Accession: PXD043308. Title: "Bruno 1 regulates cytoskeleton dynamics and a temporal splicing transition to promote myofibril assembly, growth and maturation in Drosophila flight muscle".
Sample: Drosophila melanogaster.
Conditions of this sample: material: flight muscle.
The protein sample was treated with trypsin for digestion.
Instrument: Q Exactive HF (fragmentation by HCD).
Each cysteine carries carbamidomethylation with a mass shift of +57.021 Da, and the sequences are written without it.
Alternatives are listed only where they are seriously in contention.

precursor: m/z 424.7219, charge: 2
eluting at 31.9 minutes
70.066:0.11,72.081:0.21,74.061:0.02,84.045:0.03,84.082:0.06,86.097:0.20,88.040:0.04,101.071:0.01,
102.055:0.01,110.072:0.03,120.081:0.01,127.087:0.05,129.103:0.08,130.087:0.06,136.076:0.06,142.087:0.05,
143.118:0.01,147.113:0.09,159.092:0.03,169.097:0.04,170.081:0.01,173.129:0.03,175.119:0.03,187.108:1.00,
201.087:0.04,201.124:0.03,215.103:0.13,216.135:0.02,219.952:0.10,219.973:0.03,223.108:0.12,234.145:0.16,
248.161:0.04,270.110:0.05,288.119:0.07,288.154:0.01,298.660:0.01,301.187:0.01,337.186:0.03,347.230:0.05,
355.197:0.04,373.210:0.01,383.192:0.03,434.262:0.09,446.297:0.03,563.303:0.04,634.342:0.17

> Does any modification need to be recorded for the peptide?
The answer is no.

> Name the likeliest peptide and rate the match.
DVAESISK
Probability: 99%

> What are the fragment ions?
imm(V)	72.081
imm(E-H2O)	84.045
imm(K-NH3)	84.082
imm(L/I)	86.097
a1+	88.040
imm(E)	102.055
y1-H2O+	129.103
y1-NH3+	130.087
y1+	147.113
int(SI-CO)	173.129
a2+	187.108
int(AE)	201.087
int(SI)	201.124
b2+	215.103
y2-H2O+	216.135
y2+	234.145
int(AES-H2O)	270.110
int(AES)	288.119
int(SIS)	288.154
y3+	347.230
y4+	434.262
y5+	563.303
y6+	634.342

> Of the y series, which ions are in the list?
y1, y2, y3, y4, y5 and y6.